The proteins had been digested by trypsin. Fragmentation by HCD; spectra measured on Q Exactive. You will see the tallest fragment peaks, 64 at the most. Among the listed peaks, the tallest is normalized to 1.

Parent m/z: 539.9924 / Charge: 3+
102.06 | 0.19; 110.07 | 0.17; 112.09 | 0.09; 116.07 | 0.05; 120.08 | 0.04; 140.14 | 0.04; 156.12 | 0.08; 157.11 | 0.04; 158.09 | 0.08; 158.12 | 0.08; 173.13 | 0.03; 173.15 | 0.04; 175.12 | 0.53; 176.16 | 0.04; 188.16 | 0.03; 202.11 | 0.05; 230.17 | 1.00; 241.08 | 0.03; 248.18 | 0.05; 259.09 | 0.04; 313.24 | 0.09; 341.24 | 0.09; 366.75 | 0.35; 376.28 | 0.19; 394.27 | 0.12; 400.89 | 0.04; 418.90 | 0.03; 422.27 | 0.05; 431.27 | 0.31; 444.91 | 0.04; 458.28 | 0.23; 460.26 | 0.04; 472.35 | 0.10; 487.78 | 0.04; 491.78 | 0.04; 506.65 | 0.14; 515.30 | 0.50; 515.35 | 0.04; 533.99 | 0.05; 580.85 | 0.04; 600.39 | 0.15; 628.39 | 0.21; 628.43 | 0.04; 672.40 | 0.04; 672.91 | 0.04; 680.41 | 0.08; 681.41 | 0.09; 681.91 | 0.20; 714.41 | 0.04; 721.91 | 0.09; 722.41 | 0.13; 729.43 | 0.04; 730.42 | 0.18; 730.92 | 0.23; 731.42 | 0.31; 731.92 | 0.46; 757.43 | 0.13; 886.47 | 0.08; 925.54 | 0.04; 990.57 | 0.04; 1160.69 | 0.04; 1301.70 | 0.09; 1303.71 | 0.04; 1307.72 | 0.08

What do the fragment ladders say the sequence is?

The precursor has m/z 539.9924 and charge 3+, which gives a neutral mass of 1616.955 Da.

The y ladder begins at 19.018 (water plus a proton) and is read from the C-terminus:
y1 175.12: +156.10 = R
y? 990.57: +815.45 = an unread stretch
y? 1160.69: +170.12 = a gap, perhaps A + V, or G + L/I
Subtract the last y ion from the whole peptide (MH+): 457.27 = a gap, perhaps D + L/I, or E + V, or M + P, after taking off the terminal +229.16

The b ions, taken from the N-terminus, build up from a proton (1.007):
b? 458.28: +457.27 = a gap, perhaps D + L/I, or E + V, or M + P, after taking off the terminal +229.16
b? 515.30: +57.02 = G
b? 628.39: +113.09 = L/I
b? 757.43: +129.04 = E
b? 886.47: +129.04 = E

Given the precursor mass, the b ion at 886.47 and the y ion at 175.12 break bonds that are 557.38 apart: an unread stretch

Combined: [457.27]GLEE[557.38]R. These steps give only the mass of each gap. L = Leu or Ile.

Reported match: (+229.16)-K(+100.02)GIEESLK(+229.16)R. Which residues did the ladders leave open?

(+229.16)-K(+100.02) accounts for the 457.27 gap (calc. 457.274).
SLK(+229.16) accounts for the 557.38 gap (calc. 557.374).
Calculated mass 1616.950 Da; observed 1616.955 Da.

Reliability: 90%
Peak labels: 175.12 y1, 366.75 y4++, 431.27 y5++, 990.57 y6, 1160.69 y8, 580.85 y8++, 458.28 b1, 515.30 b2, 628.39 b3, 757.43 b4, 886.47 b5, 157.11 y1-H2O, 158.09 y1-NH3, 515.35 y2-NH3, 628.43 y3-NH3, 422.27 y5-H2O++, 600.39 a3, 729.43 a4, 533.99 parent-H2O+++, 102.06 Imm-E, 112.09 Imm-R-NH3, 230.17 tag ion